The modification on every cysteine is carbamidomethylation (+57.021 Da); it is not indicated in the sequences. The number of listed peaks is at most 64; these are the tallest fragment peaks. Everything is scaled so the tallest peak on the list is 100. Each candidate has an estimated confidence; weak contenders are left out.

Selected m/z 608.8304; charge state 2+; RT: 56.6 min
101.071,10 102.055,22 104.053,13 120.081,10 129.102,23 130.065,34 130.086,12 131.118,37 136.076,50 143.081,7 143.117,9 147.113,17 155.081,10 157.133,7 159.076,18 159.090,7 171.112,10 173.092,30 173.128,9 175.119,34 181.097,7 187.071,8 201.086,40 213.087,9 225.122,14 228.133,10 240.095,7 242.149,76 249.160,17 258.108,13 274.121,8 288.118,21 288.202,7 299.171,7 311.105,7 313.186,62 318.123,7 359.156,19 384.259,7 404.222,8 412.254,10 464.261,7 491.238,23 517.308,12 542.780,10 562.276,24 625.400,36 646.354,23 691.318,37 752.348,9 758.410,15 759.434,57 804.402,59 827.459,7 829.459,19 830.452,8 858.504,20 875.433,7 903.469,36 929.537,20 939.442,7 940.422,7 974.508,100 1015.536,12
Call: IQAVIEAGVCR with an M+1 precursor, 90%
Molecular formula: C51H90N16O16S; Intensity explained: 43%
Fragment ions: y1 at 175.119, y4 at 491.238, y5 at 562.276, y6 at 691.318, y7 at 804.402, y8 at 903.469, y9 at 974.508, b2 at 242.149, b3 at 313.186, b4 at 412.254, y2-NH3 at 318.123, y10-H2O++ at 542.780, b2-NH3 at 225.122, a4 at 384.259, AGV internal at 228.133, EAG internal at 258.108, QAV internal at 299.171, imm. Q at 101.071, imm. E at 102.055

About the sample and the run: The specimen is from Marchantia polymorpha. Proteolysis was carried out with trypsin. Tandem mass spectra were obtained on Q Exactive Plus by means of HCD fragmentation.